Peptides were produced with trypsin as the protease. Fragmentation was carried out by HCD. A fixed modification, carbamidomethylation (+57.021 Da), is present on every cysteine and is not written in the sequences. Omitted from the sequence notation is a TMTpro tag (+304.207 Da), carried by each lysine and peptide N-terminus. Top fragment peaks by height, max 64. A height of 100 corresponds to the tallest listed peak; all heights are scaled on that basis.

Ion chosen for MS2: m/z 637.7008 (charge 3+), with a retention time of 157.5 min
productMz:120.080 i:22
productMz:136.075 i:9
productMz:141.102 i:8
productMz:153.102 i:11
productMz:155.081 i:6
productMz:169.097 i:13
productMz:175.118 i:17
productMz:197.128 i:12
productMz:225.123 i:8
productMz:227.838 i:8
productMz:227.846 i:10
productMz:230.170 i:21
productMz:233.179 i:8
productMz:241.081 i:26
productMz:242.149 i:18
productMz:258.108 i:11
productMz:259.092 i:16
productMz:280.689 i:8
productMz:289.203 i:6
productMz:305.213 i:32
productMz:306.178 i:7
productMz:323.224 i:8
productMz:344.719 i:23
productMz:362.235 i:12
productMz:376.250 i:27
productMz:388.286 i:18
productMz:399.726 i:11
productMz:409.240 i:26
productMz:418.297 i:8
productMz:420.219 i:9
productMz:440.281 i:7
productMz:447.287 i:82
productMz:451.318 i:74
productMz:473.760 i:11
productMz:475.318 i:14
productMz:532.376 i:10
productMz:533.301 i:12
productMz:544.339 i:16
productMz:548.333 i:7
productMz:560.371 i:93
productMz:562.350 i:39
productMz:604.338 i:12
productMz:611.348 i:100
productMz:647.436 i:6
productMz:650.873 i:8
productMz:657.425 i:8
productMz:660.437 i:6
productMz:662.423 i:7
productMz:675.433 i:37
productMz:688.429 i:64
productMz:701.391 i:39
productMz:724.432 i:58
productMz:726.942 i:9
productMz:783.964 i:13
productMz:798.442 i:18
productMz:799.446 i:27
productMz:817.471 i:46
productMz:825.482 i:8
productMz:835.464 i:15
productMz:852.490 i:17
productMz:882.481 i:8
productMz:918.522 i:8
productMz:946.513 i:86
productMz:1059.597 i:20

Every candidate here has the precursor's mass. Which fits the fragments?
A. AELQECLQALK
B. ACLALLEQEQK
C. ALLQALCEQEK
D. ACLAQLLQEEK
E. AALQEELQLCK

Choice E, AALQEELQLCK. The counts of b and y ions that match are 2 for A, 2 for B, 2 for C, 2 for D and 12 for E.

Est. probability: 99%
Ion assignments:
mz,ion
611.348,y(2)
560.371,b(3)
946.513,b(6)
447.287,b(2)
451.318,y(1)
688.429,b(4)
724.432,y(3)
817.471,b(5)
305.213,cleaved tag
376.250,b(1)
241.081,EE-H2O internal
1059.597,b(7)
242.149,LQ internal
852.490,y(4)
259.092,EE internal
835.464,y(4)-NH3
258.108,QE internal
532.376,a(3)
918.522,a(6)
306.178,y(2)++
660.437,a(4)